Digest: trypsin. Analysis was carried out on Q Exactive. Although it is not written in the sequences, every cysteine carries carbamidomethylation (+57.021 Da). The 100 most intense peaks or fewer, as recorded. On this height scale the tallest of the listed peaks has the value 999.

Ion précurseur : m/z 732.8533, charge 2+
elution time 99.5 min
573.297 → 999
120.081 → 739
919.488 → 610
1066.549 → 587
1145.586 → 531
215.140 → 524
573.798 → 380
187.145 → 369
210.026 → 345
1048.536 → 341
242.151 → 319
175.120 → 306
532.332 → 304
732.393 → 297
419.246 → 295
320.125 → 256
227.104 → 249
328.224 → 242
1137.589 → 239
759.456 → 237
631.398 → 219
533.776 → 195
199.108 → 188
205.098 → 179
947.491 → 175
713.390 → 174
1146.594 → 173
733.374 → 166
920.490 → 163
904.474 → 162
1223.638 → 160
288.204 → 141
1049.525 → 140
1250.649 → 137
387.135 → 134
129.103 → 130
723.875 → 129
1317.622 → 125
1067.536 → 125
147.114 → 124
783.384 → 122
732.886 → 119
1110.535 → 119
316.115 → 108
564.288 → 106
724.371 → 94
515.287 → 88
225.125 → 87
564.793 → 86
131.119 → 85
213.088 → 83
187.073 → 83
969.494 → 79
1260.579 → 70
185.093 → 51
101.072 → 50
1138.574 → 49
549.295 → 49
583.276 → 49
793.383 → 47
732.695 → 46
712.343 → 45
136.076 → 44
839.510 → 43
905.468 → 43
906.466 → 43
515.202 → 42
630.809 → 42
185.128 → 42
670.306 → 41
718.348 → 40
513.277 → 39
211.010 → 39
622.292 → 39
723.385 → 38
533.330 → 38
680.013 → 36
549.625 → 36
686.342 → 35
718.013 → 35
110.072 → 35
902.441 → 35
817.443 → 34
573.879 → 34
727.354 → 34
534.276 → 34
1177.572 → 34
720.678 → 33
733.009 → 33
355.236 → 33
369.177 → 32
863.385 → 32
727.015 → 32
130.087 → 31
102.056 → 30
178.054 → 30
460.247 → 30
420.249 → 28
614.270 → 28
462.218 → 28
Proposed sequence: FGDPECQVLMLR (firm, 99%)
PTMs: only the fixed ones
Precursor mass error: +1.3 ppm
Matched intensity: 49%
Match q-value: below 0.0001
Residues the ladder does not order: F1-G2
Interpreted peaks: 175.120 = y1, 288.204 = y2, 419.246 = y3, 532.332 = y4, 631.398 = y5, 759.456 = y6, 919.488 = y7, 460.247 = y7(2+), 1048.536 = y8, 1145.586 = y9, 573.297 = y9(2+), 630.809 = y10(2+), 205.098 = b2, 320.125 = b3, 564.288 = y9-18(2+), 622.292 = y10-17(2+), 185.093 = internal DP-28, 199.108 = internal PE-28, 213.088 = internal DP, 227.104 = internal PE, 387.135 = internal PEC, 101.072 = imm. Q, 102.056 = imm. E, 120.081 = imm. F, 420.249 = y3+i, 564.793 = y9-18(2+)+i, 573.798 = y9(2+)+i, 920.490 = y7+i, 1146.594 = y9+i
Apparently also in the isolation window: TLIAPSVLSSDFSK (2+, m/z 732.90): 147.114 = y1, 215.140 = b2, 328.224 = b3, 583.276 = y5, 670.306 = y6, 969.494 = y9, 1066.549 = y10, 1137.589 = y11